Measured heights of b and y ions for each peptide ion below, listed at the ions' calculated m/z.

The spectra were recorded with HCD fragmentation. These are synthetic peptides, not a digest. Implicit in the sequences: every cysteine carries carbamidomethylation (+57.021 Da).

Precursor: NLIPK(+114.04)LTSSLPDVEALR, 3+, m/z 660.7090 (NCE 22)
228.134 240 b2
341.218 350 b3
400.219 200 y7^2
456.761 10 y8^2
488.283 10 y4
534.806 10 b9^2
587.351 10 y5
591.348 10 b10^2
702.378 10 y6
771.928 10 y13^2
799.431 350 y7
811.443 20 b14^2
820.454 999 y14^2
876.996 190 y15^2
912.515 10 y8
1068.605 10 b9
1181.689 30 b10

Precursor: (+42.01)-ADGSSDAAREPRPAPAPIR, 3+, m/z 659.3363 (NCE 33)
175.119 170 y1
229.082 40 b2
286.103 30 b3
373.135 10 b4
385.256 10 y3
487.798 999 y9^2
552.320 10 y10^2
553.346 50 y5
628.287 90 b12^2
712.332 20 b14^2
721.436 180 y7
796.377 90 b16^2
844.903 10 b17^2
873.370 30 b9
901.445 70 b18^2
1002.412 250 b10

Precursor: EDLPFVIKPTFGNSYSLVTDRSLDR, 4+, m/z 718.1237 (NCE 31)
175.119 189 y1
245.077 442 b2
323.685 95 y5^2
358.161 53 b3
481.257 32 y8^2
490.262 11 y4
537.799 32 y9^2
581.315 158 y10^2
643.322 137 y17^3
646.363 42 y5
662.846 116 y11^2
686.020 210 y18^3
701.350 21 b6
706.362 126 y12^2
723.715 32 y19^3
756.738 84 y20^3
763.384 74 y13^2
791.895 168 y14^2
805.760 179 y21^3
838.111 252 y22^3
865.429 116 y15^2
875.806 21 y23^3
915.953 84 y16^2
964.479 999 y17^2
1028.526 158 y18^2
1085.069 74 y19^2
1134.603 32 y20^2

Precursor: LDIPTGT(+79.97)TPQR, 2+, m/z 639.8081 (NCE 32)
175.119 80 y1
229.118 320 b2
342.202 50 b3
400.230 200 y3
469.211 999 y8^2
501.278 190 y4
525.753 80 y9^2
739.313 70 y6
937.414 460 y8
1165.525 20 y10

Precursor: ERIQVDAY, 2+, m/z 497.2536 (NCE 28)
182.081 949 y1
253.118 260 y2
264.150 40 b4^2
286.151 50 b2
313.685 20 b5^2
368.145 20 y3
371.198 50 b6^2
399.235 30 b3
406.717 30 b7^2
527.294 290 b4
626.362 240 b5
741.389 999 b6
812.426 979 b7
864.457 10 y7

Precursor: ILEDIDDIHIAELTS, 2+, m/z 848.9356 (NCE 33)
106.050 40 y1
207.098 430 y2
227.175 999 b2
320.182 40 y3
356.218 140 b3
471.245 350 b4
532.767 40 b9^2
584.329 30 b5
589.309 10 b10^2
624.827 30 b11^2
689.348 60 b12^2
699.356 20 b6
770.404 160 y7
814.383 80 b7
883.488 60 y8
927.467 30 b8
998.515 30 y9
1064.526 170 b9
1113.542 110 y10
1177.610 80 b10
1226.626 40 y11
1248.647 80 b11
1341.653 110 y12
1377.690 200 b12
1470.696 160 y13
1490.774 40 b13
1583.780 40 y14

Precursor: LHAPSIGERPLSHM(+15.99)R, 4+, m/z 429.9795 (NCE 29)
175.119 85 y1
230.110 49 y3^2
251.150 828 b2
273.626 24 y4^2
322.154 37 y2
322.187 366 b3
366.854 37 y9^3
378.695 12 y6^2
456.745 37 y7^2
459.213 49 y3
465.910 439 y12^3
481.264 37 b9^2
489.589 37 y13^3
506.272 244 b5
521.267 61 y8^2
529.791 61 b10^2
535.276 37 y14^3
546.245 12 y4
549.777 999 y9^2
606.319 317 y10^2
649.835 719 y11^2
698.362 219 y12^2
756.382 49 y6

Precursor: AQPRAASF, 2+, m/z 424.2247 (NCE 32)
166.086 130 y1
200.103 140 b2
253.118 40 y2
453.257 10 b4
551.294 20 y5
595.331 30 b6
648.346 999 y6
682.363 30 b7

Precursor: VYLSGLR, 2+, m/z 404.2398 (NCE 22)
263.139 360 b2
273.174 20 y5^2
345.224 50 y3
354.706 30 y6^2
376.223 30 b3
432.257 320 y4
545.341 999 y5
708.404 260 y6

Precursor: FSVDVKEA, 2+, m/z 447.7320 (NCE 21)
219.098 20 y2
235.108 589 b2
330.682 80 y6^2
347.193 140 y3
374.198 30 y7^2
403.208 80 b7^2
446.261 180 y4
449.203 80 b4
548.271 30 b5
561.288 559 y5
660.356 999 y6
747.388 619 y7
805.409 50 b7

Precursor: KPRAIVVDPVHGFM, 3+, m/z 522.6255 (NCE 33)
150.058 300 y1
226.155 20 b2
227.150 30 b4^2
283.692 300 b5^2
297.127 110 y2
333.227 799 b6^2
344.168 260 y6^2
354.148 30 y3
382.256 20 b3
382.761 320 b7^2
401.681 50 y7^2
440.274 529 b8^2
451.215 20 y8^2
453.293 40 b4
488.801 120 b9^2
491.207 809 y4
566.377 410 b5
590.276 80 y5
606.864 80 b11^2
635.375 180 b12^2
665.446 839 b6
687.328 999 y6
708.909 60 b13^2
719.387 460 y13^2
764.514 120 b7
802.355 519 y7
879.541 220 b8
901.424 250 y8
1000.492 40 y9
1075.662 90 b10

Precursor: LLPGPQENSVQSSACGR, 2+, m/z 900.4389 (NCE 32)
227.175 10 b2
232.140 10 y2
392.171 10 y3
463.208 10 y4
550.240 20 y5
637.272 40 y6
710.318 120 y13^2
738.828 30 y14^2
765.331 60 y7
787.355 999 y15^2
843.897 30 y16^2
864.399 30 y8
951.431 40 y9
1065.474 60 y10
1194.517 40 y11
1476.650 10 y14

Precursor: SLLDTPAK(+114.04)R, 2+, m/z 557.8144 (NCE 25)
175.119 110 y1
201.123 609 b2
293.177 30 y4^2
314.207 200 b3
343.701 80 y5^2
401.214 20 y6^2
417.257 20 y2
429.234 170 b4
457.756 629 y7^2
488.294 30 y3
514.298 60 y8^2
530.282 230 b5
585.347 999 y4
686.394 460 y5
801.421 869 y6
914.505 509 y7
940.510 20 b8